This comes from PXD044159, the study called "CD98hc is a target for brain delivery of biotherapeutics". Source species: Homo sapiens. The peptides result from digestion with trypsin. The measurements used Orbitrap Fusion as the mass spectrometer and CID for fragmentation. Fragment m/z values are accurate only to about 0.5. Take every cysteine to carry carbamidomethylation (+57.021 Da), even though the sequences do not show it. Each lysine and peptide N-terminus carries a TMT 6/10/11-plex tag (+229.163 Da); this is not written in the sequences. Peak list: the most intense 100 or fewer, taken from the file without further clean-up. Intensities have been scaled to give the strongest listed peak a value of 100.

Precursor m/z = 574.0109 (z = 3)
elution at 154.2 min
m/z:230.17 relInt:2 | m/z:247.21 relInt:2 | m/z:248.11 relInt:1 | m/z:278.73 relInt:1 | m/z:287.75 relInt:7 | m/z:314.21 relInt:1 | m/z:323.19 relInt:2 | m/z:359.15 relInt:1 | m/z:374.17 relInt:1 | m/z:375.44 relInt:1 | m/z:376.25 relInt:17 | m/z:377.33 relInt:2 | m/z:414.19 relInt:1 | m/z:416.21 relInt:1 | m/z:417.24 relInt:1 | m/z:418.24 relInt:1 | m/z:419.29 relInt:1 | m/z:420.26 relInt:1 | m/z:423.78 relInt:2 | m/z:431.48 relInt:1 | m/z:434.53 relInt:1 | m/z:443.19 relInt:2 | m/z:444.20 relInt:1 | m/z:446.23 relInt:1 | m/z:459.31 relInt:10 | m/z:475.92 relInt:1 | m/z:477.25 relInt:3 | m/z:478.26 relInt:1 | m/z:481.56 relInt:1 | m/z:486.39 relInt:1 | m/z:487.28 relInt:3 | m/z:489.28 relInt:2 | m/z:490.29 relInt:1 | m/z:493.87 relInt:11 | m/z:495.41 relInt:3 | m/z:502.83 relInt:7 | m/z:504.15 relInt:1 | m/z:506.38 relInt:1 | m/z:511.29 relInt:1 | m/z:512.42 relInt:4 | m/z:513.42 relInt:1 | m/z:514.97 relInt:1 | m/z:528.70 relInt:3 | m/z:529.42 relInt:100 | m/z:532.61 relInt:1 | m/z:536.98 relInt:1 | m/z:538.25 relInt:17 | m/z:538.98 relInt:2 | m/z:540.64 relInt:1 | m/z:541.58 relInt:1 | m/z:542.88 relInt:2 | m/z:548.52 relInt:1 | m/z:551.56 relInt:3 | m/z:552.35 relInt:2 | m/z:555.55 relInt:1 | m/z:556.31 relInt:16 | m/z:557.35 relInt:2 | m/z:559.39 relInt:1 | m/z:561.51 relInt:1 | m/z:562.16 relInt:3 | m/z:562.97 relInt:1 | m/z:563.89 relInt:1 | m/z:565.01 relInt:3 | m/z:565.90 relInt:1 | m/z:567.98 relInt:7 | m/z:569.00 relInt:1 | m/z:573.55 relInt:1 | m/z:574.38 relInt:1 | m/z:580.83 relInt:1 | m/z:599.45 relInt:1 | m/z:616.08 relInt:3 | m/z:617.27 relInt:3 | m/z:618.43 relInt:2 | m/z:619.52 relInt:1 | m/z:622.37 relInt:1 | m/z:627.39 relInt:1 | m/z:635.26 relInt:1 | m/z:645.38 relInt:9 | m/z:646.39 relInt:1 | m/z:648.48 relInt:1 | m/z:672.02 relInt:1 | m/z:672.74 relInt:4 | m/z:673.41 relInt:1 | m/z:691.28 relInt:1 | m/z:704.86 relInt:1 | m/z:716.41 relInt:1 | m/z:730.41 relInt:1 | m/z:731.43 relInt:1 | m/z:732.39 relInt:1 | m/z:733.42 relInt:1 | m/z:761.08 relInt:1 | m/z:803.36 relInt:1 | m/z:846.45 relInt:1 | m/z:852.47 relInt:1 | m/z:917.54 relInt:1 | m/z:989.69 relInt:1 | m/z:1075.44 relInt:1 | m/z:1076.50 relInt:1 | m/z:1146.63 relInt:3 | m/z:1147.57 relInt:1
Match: WAFVLASAAPTK 99%
Modifications: only the fixed ones
Chemical formula: C77[13C]8H132N16[15N]2O19
Calculated monoisotopic mass: 1719.0125 Da
Precursor mass error: -1.0 ppm
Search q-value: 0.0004
Taxon: Homo sapiens
Measured neutral mass: 1719.011 Da
Fragment matches: y3++ (287.75); y1 (376.25); y1 13C (377.33); y2 (477.25); y2 13C (478.26); b2 (487.28); b7-H2O++ (493.87); b7++ (502.83); b8-H2O++ (529.42); b8++ (538.25); y3-H2O (556.31); b9-H2O++ (565.01); precursor-H2O+++ (567.98); y4 (645.38); y4 13C (646.39); b11++ (672.74); b9 (1146.63); b9 13C (1147.57)